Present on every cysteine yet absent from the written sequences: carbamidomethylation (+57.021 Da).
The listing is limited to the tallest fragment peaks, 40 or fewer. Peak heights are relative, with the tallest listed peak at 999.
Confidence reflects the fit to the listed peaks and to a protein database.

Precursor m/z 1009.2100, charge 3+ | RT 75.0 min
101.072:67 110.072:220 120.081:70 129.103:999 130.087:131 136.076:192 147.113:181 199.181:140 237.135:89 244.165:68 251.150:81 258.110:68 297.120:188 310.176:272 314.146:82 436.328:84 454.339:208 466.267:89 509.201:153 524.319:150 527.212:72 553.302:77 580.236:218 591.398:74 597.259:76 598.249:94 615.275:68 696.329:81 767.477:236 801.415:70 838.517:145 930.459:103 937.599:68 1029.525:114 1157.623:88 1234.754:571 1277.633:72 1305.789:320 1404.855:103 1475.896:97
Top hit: LIKVHLDKAQQNN(deam)VEHKVETFSGVYK
Chance of being right: 20%
Not ruled out: LIKVHLDKAQQN(deam)NVEHKVETFSGVYK (prob. 20%); LIKVHLDKAQ(deam)QNNVEHKVETFSGVYK (prob. 20%); LIKVHLDKAQQ(deam)NNVEHKVETFSGVYK (prob. 20%)
Same sequence; the site is what is uncertain.
Neutral mass: 3024.608 Da
Ion assignments for the first candidate:
101.072: immonium Q
110.072: immonium H
120.081: immonium F
129.103: y1-H2O
130.087: y1-NH3
136.076: immonium Y
147.113: y1
199.181: a2
310.176: y2
436.328: b4-H2O
454.339: b4
466.267: y4
553.302: y5
591.398: b5
801.415: y7
930.459: y8
1029.525: y9
1157.623: y10

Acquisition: Sample species: Homo sapiens. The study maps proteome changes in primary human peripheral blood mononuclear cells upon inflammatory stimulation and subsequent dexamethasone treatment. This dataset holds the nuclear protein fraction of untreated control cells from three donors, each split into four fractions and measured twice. Experimental condition: material: peripheral blood mononuclear cells; treatment: untreated control; extract: nuclear proteins; method: Q Exactive LC-MS/MS. Peptides were generated by digestion with trypsin. Fragmentation = HCD.